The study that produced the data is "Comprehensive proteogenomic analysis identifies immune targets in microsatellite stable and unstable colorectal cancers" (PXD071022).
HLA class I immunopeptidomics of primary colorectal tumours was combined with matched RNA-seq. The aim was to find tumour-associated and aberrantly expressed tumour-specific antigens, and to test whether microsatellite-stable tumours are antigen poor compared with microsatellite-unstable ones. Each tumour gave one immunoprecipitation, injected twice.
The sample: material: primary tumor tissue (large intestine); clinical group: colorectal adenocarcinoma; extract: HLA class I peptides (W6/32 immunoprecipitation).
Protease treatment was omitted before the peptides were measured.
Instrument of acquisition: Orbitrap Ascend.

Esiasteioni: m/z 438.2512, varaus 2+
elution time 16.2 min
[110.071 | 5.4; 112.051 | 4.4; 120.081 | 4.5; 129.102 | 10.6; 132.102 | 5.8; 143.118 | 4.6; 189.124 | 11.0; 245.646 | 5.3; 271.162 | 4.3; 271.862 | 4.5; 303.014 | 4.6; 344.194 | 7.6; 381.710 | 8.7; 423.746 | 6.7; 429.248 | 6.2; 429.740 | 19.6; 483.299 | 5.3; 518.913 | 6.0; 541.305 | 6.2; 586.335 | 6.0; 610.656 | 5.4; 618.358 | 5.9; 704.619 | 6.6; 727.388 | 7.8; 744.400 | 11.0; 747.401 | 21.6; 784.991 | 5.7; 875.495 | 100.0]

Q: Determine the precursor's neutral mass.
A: Take the m/z, subtract 1.00728, multiply what remains by 2, and you get 874.488 Da.

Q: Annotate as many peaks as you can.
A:
y1 +L	132.102
y2 +G	189.124
y6	618.358
y7 +E	747.401
b5	586.335
b6++ +T	344.194
b7 +G	744.400
precursor-H2O++	429.248
precursor-NH3++	429.740
precursor	875.495

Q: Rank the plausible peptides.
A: KERTATGL (secure)

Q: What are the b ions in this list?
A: b5, b6 and b7.

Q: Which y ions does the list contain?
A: y1, y2, y6 and y7.

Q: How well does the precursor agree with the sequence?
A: The calculated m/z is 438.2509, so the error is +0.7 ppm.

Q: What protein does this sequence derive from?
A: Intermembrane lipid transfer protein VPS13C (VPS13C, Q709C8), residues 671 to 678.